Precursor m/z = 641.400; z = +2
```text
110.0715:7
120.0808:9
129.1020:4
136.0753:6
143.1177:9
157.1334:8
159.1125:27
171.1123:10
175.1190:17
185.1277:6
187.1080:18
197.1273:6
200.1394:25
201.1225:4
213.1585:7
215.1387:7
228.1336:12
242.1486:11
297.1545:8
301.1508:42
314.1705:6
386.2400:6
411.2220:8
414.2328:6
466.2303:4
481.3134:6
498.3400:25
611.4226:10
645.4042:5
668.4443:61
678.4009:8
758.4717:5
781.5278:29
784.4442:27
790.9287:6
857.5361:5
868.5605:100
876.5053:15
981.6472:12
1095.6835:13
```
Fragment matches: LG-CO internal at 143.12; a_2 at 159.11; LG internal at 171.11; y_1 at 175.12; b_2 at 187.11; NI-CO internal at 200.14; IS internal at 201.12; NI internal at 228.13; b_3 at 301.15; a_4 at 386.24; b_4 at 414.23; y_4-NH3 at 481.31; y_4 at 498.34; y_5 at 611.42; y_6 at 668.44; y_7 at 781.53; y_8 at 868.56; y_9 at 981.65; y_10 at 1095.68
Candidates, best first:
  SVNISLGLPLIR: 99%
Mods: none
Chemical formula: C58H104N16O16
Monoisotopic mass: 1280.7816 Da
Matched intensity: 72%
Bonds covered: 8 of 11
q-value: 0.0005
Measured neutral mass: 1280.785 Da
Order not shown by the fragments: S1-V2, P9-I11

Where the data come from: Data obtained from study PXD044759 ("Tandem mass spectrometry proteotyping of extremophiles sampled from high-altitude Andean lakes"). Sample details: organism: unclassified Chromatiaceae bacterium; strain: isolate SS13; material: cells. Proteins were cut into peptides with trypsin. Mass spectrometer used: Q Exactive HF.